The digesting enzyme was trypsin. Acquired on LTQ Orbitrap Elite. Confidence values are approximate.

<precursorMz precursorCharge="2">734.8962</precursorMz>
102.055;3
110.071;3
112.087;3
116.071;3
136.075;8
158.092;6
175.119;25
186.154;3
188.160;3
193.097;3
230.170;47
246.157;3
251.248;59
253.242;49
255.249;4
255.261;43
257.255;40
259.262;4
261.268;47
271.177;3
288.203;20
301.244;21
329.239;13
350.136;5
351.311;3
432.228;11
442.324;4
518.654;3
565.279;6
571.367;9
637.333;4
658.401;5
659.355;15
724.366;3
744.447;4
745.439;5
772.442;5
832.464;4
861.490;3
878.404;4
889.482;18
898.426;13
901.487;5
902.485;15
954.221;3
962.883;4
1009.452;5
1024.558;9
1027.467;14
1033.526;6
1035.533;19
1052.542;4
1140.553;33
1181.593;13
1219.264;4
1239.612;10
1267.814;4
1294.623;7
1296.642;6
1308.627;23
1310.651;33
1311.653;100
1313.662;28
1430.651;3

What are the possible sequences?
- (+229.16)-VIESSSGYELR	0.99

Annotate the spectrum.
ion	m/z
y1	175.119
y2	288.203
y5	637.333
y6	724.366
y8	898.426
y9	1027.467
y10	1140.553
b1	329.239
b2	442.324
b3	571.367
b4	658.401
b5	745.439
b6	832.464
b7	889.482
b8	1052.542
b9	1181.593
y1-17	158.092
y2-17	271.177
y9-18	1009.452
a1	301.244
a7	861.490
a8	1024.558
int GYE	350.136
imm E	102.055
imm R-17	112.087
imm Y	136.075
intact tag	230.170
Another precursor seems to contribute: (+229.16)-SDLNIEMSTAR [z=2] - y2 246.157, b2 432.228, y5 565.279, b4 659.355, b5 772.442, b6 901.487